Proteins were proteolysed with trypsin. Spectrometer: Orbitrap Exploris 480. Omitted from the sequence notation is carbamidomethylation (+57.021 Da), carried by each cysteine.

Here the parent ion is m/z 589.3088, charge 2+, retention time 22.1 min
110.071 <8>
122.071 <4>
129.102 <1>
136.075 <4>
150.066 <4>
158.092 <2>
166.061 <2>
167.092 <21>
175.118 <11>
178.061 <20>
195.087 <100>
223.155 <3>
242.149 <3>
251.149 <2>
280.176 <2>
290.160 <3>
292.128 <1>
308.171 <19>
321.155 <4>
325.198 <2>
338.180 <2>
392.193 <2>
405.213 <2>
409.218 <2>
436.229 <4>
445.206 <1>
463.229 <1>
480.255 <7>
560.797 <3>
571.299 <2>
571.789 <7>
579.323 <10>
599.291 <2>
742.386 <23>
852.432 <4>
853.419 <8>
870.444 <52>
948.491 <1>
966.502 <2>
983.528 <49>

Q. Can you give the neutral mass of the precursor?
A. 1176.603 Da. Working: subtract the proton mass 1.00728 from the m/z, then multiply by 2.

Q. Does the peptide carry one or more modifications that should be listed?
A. No, nothing to report.

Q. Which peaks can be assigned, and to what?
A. 175.118 (y(1)); 338.180 (y(2)); 409.218 (y(3)); 480.255 (y(4)); 579.323 (y(5)); 742.386 (y(6)); 870.444 (y(7)); 983.528 (y(8)); 560.797 (y(9)++); 195.087 (b(2)); 308.171 (b(3)); 436.229 (b(4)); 599.291 (b(5)); 158.092 (y(1)-NH3); 321.155 (y(2)-NH3); 392.193 (y(3)-NH3); 463.229 (y(4)-NH3); 853.419 (y(7)-NH3); 966.502 (y(8)-NH3); 167.092 (a(2)); 280.176 (a(3)); 571.299 (a(5)); 223.155 (internal-HI-CO); 242.149 (internal-IQ); 251.149 (internal-HI); 292.128 (internal-QY); 405.213 (internal-IQY); 110.071 (imm. H); 136.075 (imm. Y)

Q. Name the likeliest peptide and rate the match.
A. GHIQYVAAYR, secure, 99%

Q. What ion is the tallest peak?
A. You are looking at b(2) at m/z 195.087, which corresponds to the first 2 residues (GH), charge 1+.